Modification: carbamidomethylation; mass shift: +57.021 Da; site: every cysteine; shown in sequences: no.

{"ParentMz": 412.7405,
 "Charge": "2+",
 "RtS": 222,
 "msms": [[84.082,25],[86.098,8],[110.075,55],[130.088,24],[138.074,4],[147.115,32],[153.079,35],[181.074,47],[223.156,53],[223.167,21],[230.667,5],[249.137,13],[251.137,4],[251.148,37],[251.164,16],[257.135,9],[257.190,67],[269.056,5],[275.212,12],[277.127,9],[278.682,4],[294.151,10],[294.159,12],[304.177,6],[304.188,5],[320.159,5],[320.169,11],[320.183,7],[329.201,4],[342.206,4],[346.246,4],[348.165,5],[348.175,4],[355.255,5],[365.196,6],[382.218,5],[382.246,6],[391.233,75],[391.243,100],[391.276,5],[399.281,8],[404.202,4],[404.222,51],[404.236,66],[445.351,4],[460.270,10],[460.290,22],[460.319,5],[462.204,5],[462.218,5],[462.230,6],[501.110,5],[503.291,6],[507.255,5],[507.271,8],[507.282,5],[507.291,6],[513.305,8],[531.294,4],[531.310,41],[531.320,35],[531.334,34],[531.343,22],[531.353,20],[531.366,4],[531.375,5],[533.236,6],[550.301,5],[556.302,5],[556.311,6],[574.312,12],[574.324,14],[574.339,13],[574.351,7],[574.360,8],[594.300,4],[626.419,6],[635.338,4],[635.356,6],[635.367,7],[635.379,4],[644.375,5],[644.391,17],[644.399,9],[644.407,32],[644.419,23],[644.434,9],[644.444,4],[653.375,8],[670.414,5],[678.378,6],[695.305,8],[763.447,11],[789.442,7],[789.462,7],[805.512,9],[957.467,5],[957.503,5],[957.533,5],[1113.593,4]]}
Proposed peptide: [Carbamyl]-HIAGGAKK (fairly confident, 90%)
Elemental formula: C35H61N13O10
Calculated monoisotopic mass: 823.4664 Da
Explained intensity: 29%
Bond coverage: 6 of 7
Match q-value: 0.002
Precursor neutral mass: 823.466 Da
Order not fixed by the main ion series: none
Interpreted peaks:
y1+: 147.115
y2+: 275.212
y3+: 346.246
y5+: 460.290
y6+: 531.320
y7+: 644.407
b1+: 181.074
b2+: 294.159
b3+: 365.196
b7+: 678.378
y1-NH3+: 130.088
b4-H2O+: 404.202
a1+: 153.079
precursor-NH3++: 404.222
K-NH3 immonium: 84.082
L/I immonium: 86.098
H immonium: 110.075

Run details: organism=Streptomyces globisporus. Proteins were cut into peptides with trypsin. The peptides were measured on TripleTOF 5600.